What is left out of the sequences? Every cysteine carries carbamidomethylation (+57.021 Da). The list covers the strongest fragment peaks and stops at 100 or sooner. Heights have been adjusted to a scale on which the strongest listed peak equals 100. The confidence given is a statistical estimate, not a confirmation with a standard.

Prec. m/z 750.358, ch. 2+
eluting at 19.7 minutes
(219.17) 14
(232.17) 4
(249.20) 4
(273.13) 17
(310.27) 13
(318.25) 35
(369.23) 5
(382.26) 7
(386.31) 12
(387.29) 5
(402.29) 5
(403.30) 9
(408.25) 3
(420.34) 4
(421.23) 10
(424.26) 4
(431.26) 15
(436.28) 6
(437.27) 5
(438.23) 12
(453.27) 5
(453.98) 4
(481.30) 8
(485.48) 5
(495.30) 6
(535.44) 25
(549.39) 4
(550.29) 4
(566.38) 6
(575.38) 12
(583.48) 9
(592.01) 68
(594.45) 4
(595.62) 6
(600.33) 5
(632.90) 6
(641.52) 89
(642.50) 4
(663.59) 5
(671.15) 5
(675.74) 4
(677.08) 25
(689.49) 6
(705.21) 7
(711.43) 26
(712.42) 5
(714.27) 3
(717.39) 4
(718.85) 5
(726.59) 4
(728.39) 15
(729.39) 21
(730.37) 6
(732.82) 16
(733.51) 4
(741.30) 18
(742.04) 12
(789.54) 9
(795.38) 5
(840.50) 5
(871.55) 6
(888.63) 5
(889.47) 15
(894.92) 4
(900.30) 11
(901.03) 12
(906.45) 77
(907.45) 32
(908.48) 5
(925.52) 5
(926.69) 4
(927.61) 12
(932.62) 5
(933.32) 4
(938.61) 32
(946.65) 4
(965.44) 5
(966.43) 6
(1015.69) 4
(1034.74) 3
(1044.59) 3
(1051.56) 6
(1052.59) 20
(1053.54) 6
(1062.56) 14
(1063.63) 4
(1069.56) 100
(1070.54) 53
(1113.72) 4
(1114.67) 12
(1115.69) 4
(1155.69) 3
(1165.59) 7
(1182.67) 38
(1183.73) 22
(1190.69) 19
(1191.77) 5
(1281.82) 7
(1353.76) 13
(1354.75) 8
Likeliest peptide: FAVIYCGNHQYK
Assignment confidence: 0.99
Runners-up: none
Modified residues: only the fixed ones | Elemental formula: C69H98N18O18S | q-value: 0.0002 | Protein match: Large ribosomal subunit protein bL21m (Tb07.5F10.440, Q57UP4) | Location: 28-39 | Organism: Trypanosoma brucei | Precursor neutral mass: 1498.701 Da | Order taken from the database: C6-G7
Fragment ions: {"y2": 310.27, "y3": 438.23, "y4": 575.38, "y5": 689.49, "y7": 906.45, "y8": 1069.56, "y8²⁺": 535.44, "y9": 1182.67, "y9²⁺": 592.01, "y10": 1281.82, "y10²⁺": 641.52, "y11²⁺": 677.08, "b2": 219.17, "b3": 318.25, "b4": 431.26, "b5": 594.45, "b8": 925.52, "b9": 1062.56, "b10": 1190.69, "b11": 1353.76, "y3-H2O": 420.34, "y3-NH3": 421.23, "y6-H2O": 728.39, "y6-NH3": 729.39, "y7-NH3": 889.47, "y8-H2O": 1051.56, "y8-NH3": 1052.59, "y9-NH3": 1165.59, "b9-H2O": 1044.59, "a4": 403.30, "a5": 566.38, "p-H2O²⁺": 741.30, "y6-NH3 iso1": 730.37, "y7 iso1": 907.45, "y8-NH3 iso1": 1053.54, "b9 iso1": 1063.63, "y8 iso1": 1070.54, "y9 iso1": 1183.73, "b10 iso1": 1191.77, "b11 iso1": 1354.75}

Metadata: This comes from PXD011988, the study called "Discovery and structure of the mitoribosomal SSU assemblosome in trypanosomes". The sample under study is from Trypanosoma brucei brucei TREU927. Reduction (TCEP), alkylation (iodoacetamide), Lys-C and trypsin digestion, Sep-Pak tC18 cleanup; LC-MS/MS on LTQ Orbitrap Elite, 120,000 resolution MS1, ion trap fragmentation. The sample: strain: TREU927; material: affinity-purified mitoribosomal small subunit assembly intermediate. Cleaved with trypsin. Source instrument: LTQ Orbitrap Elite. Fragment tolerance: 0.5 m/z.